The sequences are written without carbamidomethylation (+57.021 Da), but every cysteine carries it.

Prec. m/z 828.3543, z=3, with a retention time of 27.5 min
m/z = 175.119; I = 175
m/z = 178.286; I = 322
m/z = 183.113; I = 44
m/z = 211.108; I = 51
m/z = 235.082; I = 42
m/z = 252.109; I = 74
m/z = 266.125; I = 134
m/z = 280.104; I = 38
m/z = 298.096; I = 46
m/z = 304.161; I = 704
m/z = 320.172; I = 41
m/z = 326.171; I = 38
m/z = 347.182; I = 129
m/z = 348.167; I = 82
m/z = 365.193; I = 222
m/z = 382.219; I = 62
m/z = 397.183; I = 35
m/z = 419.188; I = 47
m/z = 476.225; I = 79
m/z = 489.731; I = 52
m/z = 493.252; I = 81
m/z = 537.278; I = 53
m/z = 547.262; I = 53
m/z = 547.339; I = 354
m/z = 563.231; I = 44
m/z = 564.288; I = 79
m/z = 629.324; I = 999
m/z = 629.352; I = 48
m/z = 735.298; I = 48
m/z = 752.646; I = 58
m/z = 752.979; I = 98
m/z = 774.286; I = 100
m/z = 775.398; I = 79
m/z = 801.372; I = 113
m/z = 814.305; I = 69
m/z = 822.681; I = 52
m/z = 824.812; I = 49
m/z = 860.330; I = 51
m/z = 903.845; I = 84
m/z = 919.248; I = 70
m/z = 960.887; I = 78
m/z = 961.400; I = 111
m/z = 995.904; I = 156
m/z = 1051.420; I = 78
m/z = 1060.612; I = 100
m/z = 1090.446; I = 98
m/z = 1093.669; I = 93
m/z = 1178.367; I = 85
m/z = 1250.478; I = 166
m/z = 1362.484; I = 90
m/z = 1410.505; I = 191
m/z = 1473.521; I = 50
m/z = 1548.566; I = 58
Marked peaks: 175.12: y1; 304.16: y2; 419.19: y3; 629.32: y5; 801.37: y7; 961.40: y8; 1090.45: y9; 1250.48: y10; 1410.51: y11; 774.29: y12²⁺; 824.81: y13²⁺; 860.33: y14²⁺; 903.85: y15²⁺; 995.90: y17²⁺; 752.65: y19³⁺; 365.19: b3; 493.25: b4; 564.29: b5; 537.28: b10²⁺; 1051.42: y18-NH3²⁺; 211.11: b2-NH3; 347.18: b3-H2O; 348.17: b3-NH3; 476.23: b4-NH3; 547.26: b5-NH3; 822.68: prec-NH3³⁺; 252.11: NH internal; 266.13: HQ internal; 298.10: HC internal; 326.17: DPI internal; 397.18: SATH internal; 752.98: y19³⁺+i
Proposed peptide: LNHQAISATHCCECGDPIDER
Reliability: very high
Modified residues: only the fixed ones | Molecular formula: C98H155N33O37S3 | Calculated mass: 2482.0424 Da | Precursor mass error: -0.5 ppm | Share of listed intensity explained: 71% | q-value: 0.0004 | Neutral mass: 2482.041 Da | Stretches of unproven order: L1-N2, G15-D16, P17-I18

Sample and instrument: This one is from Escherichia coli. Sample details: run type: fraction series; strain: K12; material: affinity pull-down eluate from cell lysate; genotype: SPA-tagged nusG; treatment: anti-FLAG pull-down, bait NusG; extract: sulfo-SDA crosslinked tryptic peptides, peptide size exclusion fraction; fraction: SEC fraction 10. Digestion of the proteins employed trypsin. Mass spectrometer: Orbitrap Fusion Lumos.